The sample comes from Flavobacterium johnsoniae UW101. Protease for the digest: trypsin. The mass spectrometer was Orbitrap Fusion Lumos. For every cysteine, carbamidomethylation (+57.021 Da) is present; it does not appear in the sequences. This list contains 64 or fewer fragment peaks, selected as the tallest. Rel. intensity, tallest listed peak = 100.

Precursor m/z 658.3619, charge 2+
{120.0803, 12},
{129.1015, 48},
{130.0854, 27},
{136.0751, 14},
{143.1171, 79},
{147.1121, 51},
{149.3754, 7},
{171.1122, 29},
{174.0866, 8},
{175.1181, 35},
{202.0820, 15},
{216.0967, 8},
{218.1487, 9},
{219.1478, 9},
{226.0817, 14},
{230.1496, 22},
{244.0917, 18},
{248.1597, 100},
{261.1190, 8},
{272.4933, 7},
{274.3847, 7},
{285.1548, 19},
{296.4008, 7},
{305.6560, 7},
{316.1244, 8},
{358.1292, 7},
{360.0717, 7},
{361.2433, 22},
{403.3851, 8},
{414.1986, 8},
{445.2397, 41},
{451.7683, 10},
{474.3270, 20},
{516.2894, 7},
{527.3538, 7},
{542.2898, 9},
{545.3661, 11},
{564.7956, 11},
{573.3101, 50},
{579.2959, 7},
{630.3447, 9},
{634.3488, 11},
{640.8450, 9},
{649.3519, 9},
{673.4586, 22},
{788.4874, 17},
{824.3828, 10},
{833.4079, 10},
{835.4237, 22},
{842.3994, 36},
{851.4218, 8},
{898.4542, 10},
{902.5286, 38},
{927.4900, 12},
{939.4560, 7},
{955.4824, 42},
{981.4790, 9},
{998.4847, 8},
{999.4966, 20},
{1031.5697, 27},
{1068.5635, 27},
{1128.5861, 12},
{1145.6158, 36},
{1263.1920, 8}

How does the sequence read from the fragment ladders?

Taking the precursor at m/z 658.3619 with its charge of 2+, we get a neutral mass of 1314.709 Da.

Stepping through the y ions from the C-terminus, beginning from water plus a proton (19.018):
y1 147.1121: +128.0943 = K
y2 248.1597: +101.0476 = T
y3 361.2433: +113.0836 = L/I
y4 474.3270: +113.0837 = L/I
y5 545.3661: +71.0391 = A
y6 673.4586: +128.0925 = K
y7 788.4874: +115.0288 = D
y8 902.5286: +114.0412 = N
y9 1031.5697: +129.0411 = E
y10 1145.6158: +114.0461 = N
Last y ion to whole peptide (MH+): 170.10 = possibly A + V, or G + L/I

In the b series, reading runs from the N-terminus and begins at a proton (1.007):
b2 171.1122: +170.1049 = possibly A + V, or G + L/I
b3 285.1548: +114.0426 = N
b4 414.1986: +129.0438 = E
b 842.3994: +428.2008 = a stretch of undetermined residues
b 955.4824: +113.0830 = L/I
b 1068.5635: +113.0811 = L/I
Last b ion to whole peptide (MH+, less water): 229.14 = possibly K + T

Result: [170.1049 Da]NENDKALLTK, incomplete where a mass is shown. Read L as L or I.

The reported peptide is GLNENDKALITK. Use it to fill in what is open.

- GL: calculated 170.106, observed 170.1049
Calculated mass 1314.714 Da; observed 1314.709 Da.

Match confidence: very high, 99%
Annotated peaks:
| m/z | ion |
|---|---|
| 129.1015 | y1-H2O |
| 130.0854 | y1-NH3 |
| 143.1171 | a2 |
| 147.1121 | y1 |
| 171.1122 | b2 |
| 216.0967 | int(NE-CO) |
| 226.0817 | int(NE-H2O) |
| 230.1496 | y2-H2O |
| 244.0917 | int(NE) |
| 248.1597 | y2 |
| 285.1548 | b3 |
| 361.2433 | y3 |
| 414.1986 | b4 |
| 451.7683 | y8++ |
| 474.3270 | y4 |
| 516.2894 | y9++ |
| 527.3538 | y5-H2O |
| 545.3661 | y5 |
| 564.7956 | y10-NH3++ |
| 573.3101 | y10++ |
| 649.3519 | precursor-H2O++ |
| 673.4586 | y6 |
| 788.4874 | y7 |
| 824.3828 | b8-H2O |
| 842.3994 | b8 |
| 902.5286 | y8 |
| 927.4900 | a9 |
| 955.4824 | b9 |
| 1031.5697 | y9 |
| 1068.5635 | b10 |
| 1128.5861 | y10-NH3 |
| 1145.6158 | y10 |